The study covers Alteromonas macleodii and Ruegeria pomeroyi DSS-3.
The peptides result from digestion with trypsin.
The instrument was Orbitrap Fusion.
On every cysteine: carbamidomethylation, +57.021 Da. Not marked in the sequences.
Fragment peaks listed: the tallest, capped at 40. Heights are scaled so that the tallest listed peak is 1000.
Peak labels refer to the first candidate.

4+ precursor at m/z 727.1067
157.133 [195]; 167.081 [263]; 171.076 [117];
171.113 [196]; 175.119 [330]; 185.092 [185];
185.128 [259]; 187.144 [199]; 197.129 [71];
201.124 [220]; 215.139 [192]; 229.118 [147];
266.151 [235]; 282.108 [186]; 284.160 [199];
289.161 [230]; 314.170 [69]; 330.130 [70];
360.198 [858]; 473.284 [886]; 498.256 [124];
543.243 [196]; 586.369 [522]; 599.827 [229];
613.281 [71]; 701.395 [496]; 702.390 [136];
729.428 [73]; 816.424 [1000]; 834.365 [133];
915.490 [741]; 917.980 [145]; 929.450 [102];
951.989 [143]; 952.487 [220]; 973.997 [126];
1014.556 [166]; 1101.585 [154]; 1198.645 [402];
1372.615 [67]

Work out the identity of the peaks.
y1 +R = 175.119; y2 +N = 289.161; y3 +A = 360.198; y4 +I = 473.284; y5 +L = 586.369; y6 +D = 701.395; y7 +D = 816.424; y8 +V = 915.490; y9 +V = 1014.556; y10 +S = 1101.585; y11 +P = 1198.645; y11++ = 599.827; b2 +IA = 185.128; b3 +E = 314.170; b5 +ND = 543.243; b8 +FGS = 834.365; b9-H2O = 929.450; a2 = 157.133; int. PS-H2O = 167.081; int. LG = 171.113; int. PS = 185.092; int. TL-CO = 187.144; int. TL-H2O = 197.129; int. SL = 201.124; int. TL = 215.139; int. DL = 229.118; int. PSV-H2O = 266.151; int. PSV = 284.160; int. VDD = 330.130; int. PSVVD = 498.256; int. PSVVDD = 613.281

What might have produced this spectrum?
IAENDFGSLGDTSTLADPSVVDDLIANR
How sure: very high, 99%

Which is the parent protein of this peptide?
Acetyl-coenzyme A synthetase (acs, Q5LSF5, Ruegeria pomeroyi), residues 624 to 651.